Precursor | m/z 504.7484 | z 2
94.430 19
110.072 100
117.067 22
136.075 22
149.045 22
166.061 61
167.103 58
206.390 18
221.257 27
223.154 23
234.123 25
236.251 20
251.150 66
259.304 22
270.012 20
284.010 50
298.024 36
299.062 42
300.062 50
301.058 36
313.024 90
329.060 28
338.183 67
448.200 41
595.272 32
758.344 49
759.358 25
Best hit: IHYQEYR (prob. 99%)
Modified residues: none | Molecular formula: C46H65N13O13 | Theoretical neutral mass: 1007.4825 Da | Matched intensity: 37% | Organism: Streptococcus pneumoniae | Precursor neutral mass: 1007.482 Da
Marked peaks:
Imm-H: 110.072
y2: 338.183
b2: 251.150
y5: 758.344
y6(2+): 448.200
y4: 595.272
a2: 223.154
Imm-Y: 136.075

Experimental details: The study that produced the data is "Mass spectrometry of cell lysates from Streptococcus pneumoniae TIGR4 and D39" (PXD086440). Organisms in this study: Streptococcus pneumoniae TIGR4 and Streptococcus pneumoniae D39. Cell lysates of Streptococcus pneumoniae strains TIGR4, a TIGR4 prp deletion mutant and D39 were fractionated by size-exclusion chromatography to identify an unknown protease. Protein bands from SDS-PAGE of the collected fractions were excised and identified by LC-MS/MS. Proteins were subjected to digestion with trypsin. Spectrometer: Q Exactive HF.